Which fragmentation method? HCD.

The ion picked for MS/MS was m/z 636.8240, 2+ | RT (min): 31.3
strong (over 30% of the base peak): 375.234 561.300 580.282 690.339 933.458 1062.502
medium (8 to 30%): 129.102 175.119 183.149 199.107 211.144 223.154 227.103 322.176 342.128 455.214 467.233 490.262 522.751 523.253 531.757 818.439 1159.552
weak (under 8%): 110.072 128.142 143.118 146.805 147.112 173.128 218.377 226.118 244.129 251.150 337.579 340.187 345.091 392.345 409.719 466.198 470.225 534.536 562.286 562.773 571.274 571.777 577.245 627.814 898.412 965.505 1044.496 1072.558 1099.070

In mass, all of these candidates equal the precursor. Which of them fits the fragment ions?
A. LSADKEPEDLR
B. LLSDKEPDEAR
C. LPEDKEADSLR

Option: C; peptide: LPEDKEADSLR. Matched b and y ion counts: 3 for A, 3 for B and 17 for C.

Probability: 99%
Annotation:
580.28 → y10²⁺
375.23 → y3
933.46 → y8
690.34 → y6
561.30 → y5
1062.50 → y9
818.44 → y7
342.13 → internal PED
175.12 → y1
183.15 → a2
227.10 → internal PE
322.18 → b3-H2O
523.25 → y9-H2O²⁺+i
199.11 → internal PE-CO
490.26 → y4
522.75 → y9-H2O²⁺
455.21 → b4
531.76 → y9²⁺
1159.55 → y10
467.23 → y8²⁺
211.14 → b2
627.81 → parent-H2O²⁺
571.78 → y10-NH3²⁺
470.23 → internal PEDK
898.41 → b8
571.27 → y10-H2O²⁺
340.19 → b3
1044.50 → y9-H2O
244.13 → internal DK
409.72 → y7²⁺